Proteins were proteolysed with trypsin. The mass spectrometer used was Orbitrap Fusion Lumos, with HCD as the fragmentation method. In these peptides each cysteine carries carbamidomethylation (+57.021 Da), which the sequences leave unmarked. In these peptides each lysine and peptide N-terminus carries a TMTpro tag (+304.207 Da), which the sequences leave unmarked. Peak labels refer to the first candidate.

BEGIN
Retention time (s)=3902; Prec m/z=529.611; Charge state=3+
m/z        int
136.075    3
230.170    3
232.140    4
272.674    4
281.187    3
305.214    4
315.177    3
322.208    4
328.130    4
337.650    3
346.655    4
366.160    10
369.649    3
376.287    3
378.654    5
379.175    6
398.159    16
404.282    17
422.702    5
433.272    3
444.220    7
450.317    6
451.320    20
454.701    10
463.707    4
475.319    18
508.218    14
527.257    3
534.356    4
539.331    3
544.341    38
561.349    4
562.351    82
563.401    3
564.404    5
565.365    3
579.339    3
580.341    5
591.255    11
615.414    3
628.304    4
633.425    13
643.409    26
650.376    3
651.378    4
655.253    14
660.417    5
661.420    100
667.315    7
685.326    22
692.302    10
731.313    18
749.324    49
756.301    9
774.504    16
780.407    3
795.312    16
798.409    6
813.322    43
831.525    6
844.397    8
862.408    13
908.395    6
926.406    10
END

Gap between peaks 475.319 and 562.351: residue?
The gap equals 87.032 and corresponds to serine (S), which has a residue mass of 87.032.

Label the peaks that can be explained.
[(232.140, "y2 +GR"), (379.175, "y3 +M[Oxidation]"), (508.218, "y4 +E"), (655.253, "y5 +M[Oxidation]"), (328.130, "y5++"), (756.301, "y6 +T"), (378.654, "y6++"), (813.322, "y7 +G"), (926.406, "y8 +L"), (463.707, "y8++"), (404.282, "b1 +V"), (475.319, "b2 +A"), (562.351, "b3 +S"), (661.420, "b4 +V"), (774.504, "b5 +L"), (831.525, "b6 +G"), (315.177, "y3-CH4SO"), (444.220, "y4-CH4SO"), (591.255, "y5-CH4SO"), (692.302, "y6-CH4SO"), (346.655, "y6-CH4SO++"), (369.649, "y6-H2O++"), (749.324, "y7-CH4SO"), (795.312, "y7-H2O"), (398.159, "y7-H2O++"), (862.408, "y8-CH4SO"), (908.395, "y8-H2O"), (454.701, "y8-H2O++"), (544.341, "b3-H2O"), (643.409, "b4-H2O"), (376.287, "a1"), (534.356, "a3"), (633.425, "a4"), (305.214, "whole tag")]

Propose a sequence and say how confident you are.
VASVLGTM[Oxidation]EM[Oxidation]GR
Estimated probability: 0.99
Next best: none

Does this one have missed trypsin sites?
No missed sites.

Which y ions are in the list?
y2, y3, y4, y5, y6, y7 and y8.

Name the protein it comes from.
Aflatoxin B1 aldehyde reductase member 2 (AKR7A2, O43488), residues 38 to 49.

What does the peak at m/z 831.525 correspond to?
For m/z 831.525, the assignment is b6: the first 6 residues (VASVLG), charge 1+.